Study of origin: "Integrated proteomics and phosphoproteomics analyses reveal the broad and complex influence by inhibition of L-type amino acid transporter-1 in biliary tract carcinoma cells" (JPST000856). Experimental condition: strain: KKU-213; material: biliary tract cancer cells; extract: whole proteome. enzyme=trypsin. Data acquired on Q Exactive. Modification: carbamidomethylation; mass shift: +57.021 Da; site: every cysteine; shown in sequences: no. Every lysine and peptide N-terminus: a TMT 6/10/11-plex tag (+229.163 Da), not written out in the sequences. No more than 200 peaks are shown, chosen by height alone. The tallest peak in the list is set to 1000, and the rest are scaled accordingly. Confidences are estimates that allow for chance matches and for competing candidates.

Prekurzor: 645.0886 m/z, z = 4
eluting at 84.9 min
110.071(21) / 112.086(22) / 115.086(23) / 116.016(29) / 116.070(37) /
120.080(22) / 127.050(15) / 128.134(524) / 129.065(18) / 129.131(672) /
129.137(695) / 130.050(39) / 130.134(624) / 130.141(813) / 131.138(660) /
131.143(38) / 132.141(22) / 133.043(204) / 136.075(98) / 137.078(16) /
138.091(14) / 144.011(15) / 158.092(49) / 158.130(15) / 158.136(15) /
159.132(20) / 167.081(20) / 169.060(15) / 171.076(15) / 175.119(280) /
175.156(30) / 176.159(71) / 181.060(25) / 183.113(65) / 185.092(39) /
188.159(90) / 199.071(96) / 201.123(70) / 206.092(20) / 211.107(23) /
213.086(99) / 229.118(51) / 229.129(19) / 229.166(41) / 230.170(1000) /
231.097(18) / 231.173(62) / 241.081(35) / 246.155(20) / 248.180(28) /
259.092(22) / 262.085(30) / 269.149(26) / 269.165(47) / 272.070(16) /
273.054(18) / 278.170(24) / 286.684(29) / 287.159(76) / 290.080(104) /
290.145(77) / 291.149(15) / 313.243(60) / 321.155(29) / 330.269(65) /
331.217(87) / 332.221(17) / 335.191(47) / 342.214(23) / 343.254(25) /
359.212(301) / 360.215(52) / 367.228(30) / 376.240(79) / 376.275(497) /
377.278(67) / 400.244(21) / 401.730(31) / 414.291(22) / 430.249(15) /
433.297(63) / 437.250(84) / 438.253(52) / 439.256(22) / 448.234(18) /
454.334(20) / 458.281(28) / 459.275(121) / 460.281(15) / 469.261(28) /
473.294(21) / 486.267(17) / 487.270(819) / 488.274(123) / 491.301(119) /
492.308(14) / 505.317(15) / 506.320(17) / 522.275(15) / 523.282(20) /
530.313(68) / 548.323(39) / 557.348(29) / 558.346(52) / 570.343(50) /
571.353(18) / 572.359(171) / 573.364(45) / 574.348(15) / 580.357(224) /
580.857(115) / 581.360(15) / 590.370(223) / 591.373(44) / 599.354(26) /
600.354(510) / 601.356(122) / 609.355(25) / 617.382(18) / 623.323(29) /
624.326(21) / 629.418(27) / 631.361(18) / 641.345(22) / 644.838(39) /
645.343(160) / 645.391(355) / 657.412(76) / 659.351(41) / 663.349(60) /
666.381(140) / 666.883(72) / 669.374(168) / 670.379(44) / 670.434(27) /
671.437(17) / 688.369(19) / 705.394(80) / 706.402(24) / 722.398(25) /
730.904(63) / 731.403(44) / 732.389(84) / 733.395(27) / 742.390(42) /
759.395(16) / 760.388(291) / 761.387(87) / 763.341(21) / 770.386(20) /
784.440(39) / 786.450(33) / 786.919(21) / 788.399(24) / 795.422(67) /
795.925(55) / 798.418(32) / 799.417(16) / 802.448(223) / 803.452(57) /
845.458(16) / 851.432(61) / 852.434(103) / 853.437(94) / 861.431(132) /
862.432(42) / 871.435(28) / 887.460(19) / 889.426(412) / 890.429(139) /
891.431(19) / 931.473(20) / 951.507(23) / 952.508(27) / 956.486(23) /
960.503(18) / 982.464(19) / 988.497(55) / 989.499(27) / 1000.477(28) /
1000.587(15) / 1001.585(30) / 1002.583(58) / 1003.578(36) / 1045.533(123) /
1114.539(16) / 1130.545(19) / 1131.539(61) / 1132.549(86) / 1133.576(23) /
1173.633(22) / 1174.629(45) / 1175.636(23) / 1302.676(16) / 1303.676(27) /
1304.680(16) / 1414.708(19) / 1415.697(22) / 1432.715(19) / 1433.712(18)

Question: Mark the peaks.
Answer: 376.275 -> y1+ +K, 491.301 -> y2+ +D, 246.155 -> y2++, 590.370 -> y3+ +V, 705.394 -> y4+ +D, 802.448 -> y5+ +P, 401.730 -> y5++, 580.357 -> y6++ +K, 666.381 -> y8++ +GD, 730.904 -> y9++ +E, 795.422 -> y10++ +E, 359.212 -> b1+ +E, 487.270 -> b2+ +Q, 600.354 -> b3+ +I, 760.388 -> b4+ +C, 889.426 -> b5+ +E, 988.497 -> b6+ +V, 473.294 -> y2-H2O+, 286.684 -> y3-H2O++, 688.369 -> y4-NH3+, 784.440 -> y5-H2O+, 469.261 -> b2-H2O+, 331.217 -> a1+, 459.275 -> a2+, 572.359 -> a3+, 732.389 -> a4+, 861.431 -> a5+, 960.503 -> a6+, 185.092 -> internal PD-CO, 201.123 -> internal EV-CO, 211.107 -> internal EV-H2O, 213.086 -> internal PD, 229.118 -> internal EV, 231.097 -> internal EE-CO, 241.081 -> internal EE-H2O, 259.092 -> internal EE, 262.085 -> internal CE-CO, 272.070 -> internal CE-H2O, 290.080 -> internal CE, 530.313 -> internal GDK, 570.343 -> internal DKP, 659.351 -> internal EGDK, 133.043 -> immonium C(cam), 230.170 -> intact tag, 128.134 -> tag reporter, 129.131 -> tag reporter, 129.137 -> tag reporter, 130.134 -> tag reporter, 130.141 -> tag reporter, 131.138 -> tag reporter, 131.143 -> tag reporter, 132.141 -> tag reporter isotope, 231.173 -> intact tag isotope, 332.221 -> a1+ isotope, 360.215 -> b1+ isotope, 377.278 -> y1+ isotope, 460.281 -> a2+ isotope, 488.274 -> b2+ isotope, 492.308 -> y2+ isotope, 573.364 -> a3+ isotope, 580.857 -> y6++ isotope, 581.360 -> y6++ 2nd isotope, 591.373 -> y3+ isotope, 601.356 -> b3+ isotope, 666.883 -> y8++ isotope, 706.402 -> y4+ isotope, 731.403 -> y9++ isotope, 733.395 -> a4+ isotope, 761.387 -> b4+ isotope, 795.925 -> y10++ isotope, 803.452 -> y5+ isotope, 862.432 -> a5+ isotope, 890.429 -> b5+ isotope, 891.431 -> b5+ 2nd isotope, 989.499 -> b6+ isotope

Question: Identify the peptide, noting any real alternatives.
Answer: EQICEVEEGDKPDVDK [0.99]

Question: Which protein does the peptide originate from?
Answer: Retinaldehyde dehydrogenase 3 (ALDH1A3, P47895), residues 58 to 73.

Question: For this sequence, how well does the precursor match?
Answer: Using the theoretical m/z of 645.0885, one obtains an error of +0.2 ppm.

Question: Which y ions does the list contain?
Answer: y1, y2, y3, y4, y5, y6, y8, y9 and y10.

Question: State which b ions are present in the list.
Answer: b1, b2, b3, b4, b5 and b6.